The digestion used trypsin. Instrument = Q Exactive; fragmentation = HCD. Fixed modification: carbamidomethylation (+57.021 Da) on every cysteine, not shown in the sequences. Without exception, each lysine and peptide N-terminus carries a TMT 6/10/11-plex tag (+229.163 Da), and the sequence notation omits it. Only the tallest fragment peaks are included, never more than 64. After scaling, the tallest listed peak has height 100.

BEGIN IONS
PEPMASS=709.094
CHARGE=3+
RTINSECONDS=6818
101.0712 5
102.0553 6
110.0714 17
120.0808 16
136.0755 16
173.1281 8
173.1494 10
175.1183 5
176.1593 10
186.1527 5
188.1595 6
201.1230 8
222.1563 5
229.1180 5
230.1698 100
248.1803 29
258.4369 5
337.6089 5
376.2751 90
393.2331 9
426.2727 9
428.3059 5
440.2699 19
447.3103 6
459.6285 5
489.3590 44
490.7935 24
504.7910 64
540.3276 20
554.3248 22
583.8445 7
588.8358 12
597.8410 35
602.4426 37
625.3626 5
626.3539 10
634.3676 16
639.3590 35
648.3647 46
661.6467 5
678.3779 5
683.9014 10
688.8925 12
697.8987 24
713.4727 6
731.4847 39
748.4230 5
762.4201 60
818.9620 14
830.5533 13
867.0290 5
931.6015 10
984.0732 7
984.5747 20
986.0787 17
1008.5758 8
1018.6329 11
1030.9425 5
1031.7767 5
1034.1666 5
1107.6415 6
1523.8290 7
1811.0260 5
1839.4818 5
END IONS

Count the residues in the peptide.
Residue count: 12.

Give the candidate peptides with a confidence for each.
- YKEEVSTVELIK - 0.99

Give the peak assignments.
102.0553,immonium E
136.0755,immonium Y
173.1281,internal-TV-28
201.1230,internal-TV
229.1180,internal-EV
230.1698,intact tag
376.2751,y1
393.2331,b1
440.2699,b3^2
489.3590,y2
504.7910,b4^2
554.3248,b5^2
588.8358,b6-18^2
597.8410,b6^2
602.4426,y3
639.3590,b7-18^2
648.3647,b7^2
688.8925,b8-18^2
697.8987,b8^2
713.4727,y4-18
731.4847,y4
762.4201,b9^2
818.9620,b10^2
830.5533,y5
867.0290,y11^2
931.6015,y6
1008.5758,b4
1018.6329,y7
1107.6415,b5
1523.8290,b9

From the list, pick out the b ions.
b1, b3, b4, b5, b6, b7, b8, b9 and b10.

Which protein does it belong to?
E3 ubiquitin-protein ligase RNF213 (Rnf213, E9Q555), residues 2969 to 2980.

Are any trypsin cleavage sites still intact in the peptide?
1 missed: after K2.